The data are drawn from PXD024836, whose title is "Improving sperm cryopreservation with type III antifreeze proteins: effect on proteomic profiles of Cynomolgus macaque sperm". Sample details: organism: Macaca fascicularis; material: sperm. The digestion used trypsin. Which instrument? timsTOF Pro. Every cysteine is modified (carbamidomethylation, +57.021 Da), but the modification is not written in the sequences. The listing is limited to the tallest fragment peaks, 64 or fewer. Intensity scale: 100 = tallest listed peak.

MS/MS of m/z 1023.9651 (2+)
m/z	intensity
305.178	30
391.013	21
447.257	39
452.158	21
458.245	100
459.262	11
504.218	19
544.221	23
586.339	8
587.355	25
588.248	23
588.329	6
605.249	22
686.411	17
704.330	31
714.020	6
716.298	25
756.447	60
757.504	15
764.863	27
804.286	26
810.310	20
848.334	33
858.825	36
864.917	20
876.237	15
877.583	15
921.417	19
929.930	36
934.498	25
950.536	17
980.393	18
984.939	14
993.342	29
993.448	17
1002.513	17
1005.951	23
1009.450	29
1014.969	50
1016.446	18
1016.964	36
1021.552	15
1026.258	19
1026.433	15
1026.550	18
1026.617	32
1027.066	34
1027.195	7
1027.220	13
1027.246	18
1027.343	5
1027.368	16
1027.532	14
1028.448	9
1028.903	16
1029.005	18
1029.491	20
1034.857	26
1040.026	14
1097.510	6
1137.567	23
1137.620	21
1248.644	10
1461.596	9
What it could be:
  STMTTTCQDAGHAVKPWR	0.85
Modifications: only the fixed ones | Formula: C85H135N27O28S2 | Calculated monoisotopic mass: 2045.9411 Da | Precursor mass error: -12.4 ppm | Share of listed intensity explained: 27% | Cleavages seen: 6 of 17 | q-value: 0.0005 | Termini: one end was not made by the enzyme | Order not shown by the fragments: S1-T2, M3-D9, G11-H12, A13-V14, P16-R18
Labelled peaks:
458.245,y_3+
586.339,y_4+
756.447,y_6+
950.536,y_8+
1021.552,y_9+
929.930,y_16++
1461.596,b_14+
704.330,y_12-NH3++
921.417,y_16-NH3++
504.218,b_5-H2O+
605.249,b_6-H2O+
1014.969,prec-H2O++